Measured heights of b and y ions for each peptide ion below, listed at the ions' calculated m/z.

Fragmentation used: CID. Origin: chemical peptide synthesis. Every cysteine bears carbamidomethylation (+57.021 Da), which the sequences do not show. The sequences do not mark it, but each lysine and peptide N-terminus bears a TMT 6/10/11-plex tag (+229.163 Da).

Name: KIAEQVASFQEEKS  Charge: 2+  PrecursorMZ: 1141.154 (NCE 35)
[
463.3078 12% (y(2))
587.4281 37% (b(1))
592.3503 14% (y(3))
599.8817 3% (b(7)(2+))
643.3976 2% (b(8)(2+))
700.5121 17% (b(2))
721.3929 11% (y(4))
771.5493 17% (b(3))
845.4824 2% (b(11)(2+))
849.4515 10% (y(5))
900.5919 31% (b(4))
910.0037 6% (b(12)(2+))
996.5200 16% (y(6))
1028.6505 39% (b(5))
1083.5520 35% (y(7))
1088.6327 100% (b(13)(2+))
1127.7189 15% (b(6))
1154.5891 22% (y(8))
1198.7560 28% (b(7))
1253.6575 17% (y(9))
1285.7880 11% (b(8))
1381.7161 17% (y(10))
1432.8564 6% (b(9))
1510.7587 11% (y(11))
1560.9150 11% (b(10))
1581.7958 20% (y(12))
1689.9576 16% (b(11))
1694.8799 18% (y(13))
1819.0002 17% (b(12))
]